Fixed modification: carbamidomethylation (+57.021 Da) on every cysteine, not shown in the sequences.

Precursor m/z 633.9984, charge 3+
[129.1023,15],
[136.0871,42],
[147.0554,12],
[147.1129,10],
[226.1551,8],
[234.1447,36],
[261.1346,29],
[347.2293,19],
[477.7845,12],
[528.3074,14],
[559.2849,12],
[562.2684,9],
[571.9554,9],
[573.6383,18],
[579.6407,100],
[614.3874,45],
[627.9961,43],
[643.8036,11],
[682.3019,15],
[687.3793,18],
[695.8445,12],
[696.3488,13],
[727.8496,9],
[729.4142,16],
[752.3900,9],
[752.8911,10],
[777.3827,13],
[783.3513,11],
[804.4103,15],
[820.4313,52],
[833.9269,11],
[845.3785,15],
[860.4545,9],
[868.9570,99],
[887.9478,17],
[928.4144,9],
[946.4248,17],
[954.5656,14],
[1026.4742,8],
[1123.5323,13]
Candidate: none found
Precursor neutral mass: 1898.973 Da

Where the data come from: The sample under study is from Homo sapiens. Sample details: material: recombinant DNMT3A1 (1-427) in complex with H3Kc36me2 nucleosomes; treatment: EDC/sulfo-NHS cross-linking; extract: gel bands above DNMT3A1 1-427, tryptic digest. Protease: trypsin. Instrument: Orbitrap Fusion Lumos.